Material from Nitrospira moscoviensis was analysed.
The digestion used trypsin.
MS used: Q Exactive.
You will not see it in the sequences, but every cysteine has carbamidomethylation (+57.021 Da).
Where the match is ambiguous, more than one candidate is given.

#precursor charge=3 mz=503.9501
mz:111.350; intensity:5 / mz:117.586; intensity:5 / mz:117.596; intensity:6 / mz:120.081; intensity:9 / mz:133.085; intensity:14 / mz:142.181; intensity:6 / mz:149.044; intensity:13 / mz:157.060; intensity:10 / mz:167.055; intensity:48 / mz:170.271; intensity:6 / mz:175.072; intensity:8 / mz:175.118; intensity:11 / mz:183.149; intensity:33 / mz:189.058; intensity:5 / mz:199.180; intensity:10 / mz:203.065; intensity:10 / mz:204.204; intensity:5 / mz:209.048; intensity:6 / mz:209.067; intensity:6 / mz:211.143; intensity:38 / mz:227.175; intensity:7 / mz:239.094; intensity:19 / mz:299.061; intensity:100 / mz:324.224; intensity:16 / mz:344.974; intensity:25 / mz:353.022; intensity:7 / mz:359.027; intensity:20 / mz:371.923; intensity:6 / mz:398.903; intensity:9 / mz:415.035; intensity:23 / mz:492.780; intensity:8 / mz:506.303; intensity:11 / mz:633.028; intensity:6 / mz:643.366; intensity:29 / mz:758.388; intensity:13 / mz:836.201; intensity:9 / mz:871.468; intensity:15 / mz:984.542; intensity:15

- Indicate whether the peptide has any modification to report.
  None to report.

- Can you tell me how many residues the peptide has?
  It contains 13 residues.

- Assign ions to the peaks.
  175.118 y1; 506.303 y4; 643.366 y5; 758.388 y6; 871.468 y7; 984.542 y8; 492.780 y8^2; 398.903 y10^3; 203.065 b2; 175.072 a2; 120.081 imm(F)

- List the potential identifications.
  SDIPLLIDHFLAR [0.99]